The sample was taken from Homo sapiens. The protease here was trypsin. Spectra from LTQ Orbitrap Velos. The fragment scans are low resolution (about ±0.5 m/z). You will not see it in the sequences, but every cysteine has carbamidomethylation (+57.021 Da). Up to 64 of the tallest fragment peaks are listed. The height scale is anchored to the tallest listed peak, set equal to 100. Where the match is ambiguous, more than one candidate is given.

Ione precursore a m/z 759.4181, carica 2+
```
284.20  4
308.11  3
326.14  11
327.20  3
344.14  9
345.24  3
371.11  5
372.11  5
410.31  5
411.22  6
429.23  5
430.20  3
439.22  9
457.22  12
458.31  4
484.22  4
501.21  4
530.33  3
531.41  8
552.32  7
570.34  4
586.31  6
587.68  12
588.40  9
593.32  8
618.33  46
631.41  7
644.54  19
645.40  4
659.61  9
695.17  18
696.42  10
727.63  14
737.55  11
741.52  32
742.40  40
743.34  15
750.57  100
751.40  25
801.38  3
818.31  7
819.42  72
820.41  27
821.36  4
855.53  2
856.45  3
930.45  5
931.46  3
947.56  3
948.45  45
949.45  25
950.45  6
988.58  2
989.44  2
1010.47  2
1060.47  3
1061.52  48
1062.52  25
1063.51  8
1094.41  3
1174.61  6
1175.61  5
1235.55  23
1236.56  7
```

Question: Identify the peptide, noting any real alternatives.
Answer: ETLIIEPEK(+8)NASR(+10) [confident]

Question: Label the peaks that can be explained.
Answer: 326.14 -> b_3-H2O or y_3-NH3 | 344.14 -> b_3 | 410.31 -> y_7^2 | 429.23 -> a_4 | 439.22 -> b_4-H2O or y_4-H2O | 457.22 -> y_4 or b_4 | 531.41 -> y_9^2 or b_9^2 | 552.32 -> b_5-H2O | 570.34 -> b_5 | 593.32 -> y_5 | 644.54 -> y_11^2 | 695.17 -> y_12^2 | 750.57 -> precursor-H2O^2 | 801.38 -> y_7-H2O | 819.42 -> y_7 | 820.41 -> y_7 iso1 | 930.45 -> y_8-H2O | 948.45 -> y_8 | 949.45 -> y_8 iso1 | 1061.52 -> y_9 | 1062.52 -> y_9 iso1 | 1174.61 -> y_10 | 1175.61 -> b_10

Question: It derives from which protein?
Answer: Protein phosphatase 1 regulatory subunit 12A (PPP1R12A, O14974), residues 321 to 333.

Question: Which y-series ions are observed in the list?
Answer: y5, y7, y8, y9, y10, y11 and y12.

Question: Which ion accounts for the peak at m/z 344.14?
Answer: The peak at m/z 344.14 belongs to b_3, i.e. the first 3 residues (ETL), charge 1+.